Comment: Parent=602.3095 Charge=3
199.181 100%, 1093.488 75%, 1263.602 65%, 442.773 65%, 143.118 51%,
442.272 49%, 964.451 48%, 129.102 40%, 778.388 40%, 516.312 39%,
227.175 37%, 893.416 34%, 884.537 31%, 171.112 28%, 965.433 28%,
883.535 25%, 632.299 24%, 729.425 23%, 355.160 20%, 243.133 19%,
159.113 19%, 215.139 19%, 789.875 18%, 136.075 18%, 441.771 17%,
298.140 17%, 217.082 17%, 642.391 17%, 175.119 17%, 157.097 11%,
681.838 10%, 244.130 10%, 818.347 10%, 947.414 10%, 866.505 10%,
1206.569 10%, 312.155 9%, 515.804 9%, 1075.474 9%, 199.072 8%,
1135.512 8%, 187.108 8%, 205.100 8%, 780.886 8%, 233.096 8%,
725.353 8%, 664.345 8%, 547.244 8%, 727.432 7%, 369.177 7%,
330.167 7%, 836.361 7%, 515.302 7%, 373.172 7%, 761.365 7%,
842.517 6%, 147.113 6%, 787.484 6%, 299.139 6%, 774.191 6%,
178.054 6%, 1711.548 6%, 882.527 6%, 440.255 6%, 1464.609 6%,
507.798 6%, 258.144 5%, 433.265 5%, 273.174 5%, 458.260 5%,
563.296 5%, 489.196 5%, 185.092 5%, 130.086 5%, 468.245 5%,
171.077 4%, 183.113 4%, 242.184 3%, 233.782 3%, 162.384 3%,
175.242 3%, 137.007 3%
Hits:
1) ILESVGIEADNTRMEK (99%)
Modified residues: none
Molecular formula: C75H129N21O28S
Theoretical neutral mass: 1803.9037 Da
Mass error: +1.7 ppm
Intensity explained: 43%
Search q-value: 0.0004
Residues the ladder does not order: R13-E15
Assignments: {"y1-H2O": 129.102, "y1-NH3": 130.086, "y1": 147.113, "a2": 199.181, "b2": 227.175, "int SVG": 244.130, "y2-H2O": 258.144, "int LES-H2O": 312.155, "int LES": 330.167, "int ESVG": 373.172, "y4": 563.296, "y11(2+)": 632.299, "y5": 664.345, "y12(2+)": 681.838, "y13(2+)": 725.353, "y6-NH3": 761.365, "y6": 778.388, "y14(2+)": 789.875, "y7": 893.416, "y8": 964.451, "y9-H2O": 1075.474, "y9": 1093.488, "y10": 1206.569, "y11": 1263.602}

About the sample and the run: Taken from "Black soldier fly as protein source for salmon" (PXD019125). The sample was prepared from Salmo salar. The sample: material: skin mucus; time: 7 weeks of feeding. The enzyme used for digestion was trypsin. Fragmentation was carried out by HCD, with Q Exactive as the instrument.